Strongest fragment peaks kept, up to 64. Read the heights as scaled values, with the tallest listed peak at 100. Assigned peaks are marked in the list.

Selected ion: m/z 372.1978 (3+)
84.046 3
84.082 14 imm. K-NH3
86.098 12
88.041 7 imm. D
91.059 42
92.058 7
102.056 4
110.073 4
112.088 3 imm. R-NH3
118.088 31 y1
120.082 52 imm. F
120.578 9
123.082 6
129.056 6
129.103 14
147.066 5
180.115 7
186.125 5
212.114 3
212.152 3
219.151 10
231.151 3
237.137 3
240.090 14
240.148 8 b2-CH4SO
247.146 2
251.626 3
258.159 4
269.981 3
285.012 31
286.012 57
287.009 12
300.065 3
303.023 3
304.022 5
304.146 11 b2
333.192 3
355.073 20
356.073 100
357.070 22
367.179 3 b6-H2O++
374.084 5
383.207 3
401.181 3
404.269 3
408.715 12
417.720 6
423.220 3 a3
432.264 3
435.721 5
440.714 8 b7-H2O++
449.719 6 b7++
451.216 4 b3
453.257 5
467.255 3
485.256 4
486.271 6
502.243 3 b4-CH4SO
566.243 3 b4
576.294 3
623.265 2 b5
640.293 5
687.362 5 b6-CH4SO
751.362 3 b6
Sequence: RM(ox)FDGKFVV
Assignment confidence: 99%
Molecular formula: C51H79N13O13S
Error: +6.7 ppm
Matched intensity: 25%
Bonds covered: 7 of 8
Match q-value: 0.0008
Taxon: Homo sapiens
Observed mass: 1113.572 Da
Residues whose order the peaks leave open: R1-M2

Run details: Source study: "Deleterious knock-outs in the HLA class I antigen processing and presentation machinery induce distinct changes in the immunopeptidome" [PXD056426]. The sample analysed here came from Homo sapiens. The sample: strain: HAP1; material: cultured cells; extract: HLA class I immunopeptides (W6/32 immunoprecipitation). There was no protease digestion in this experiment. Acquired on Q Exactive HF with HCD.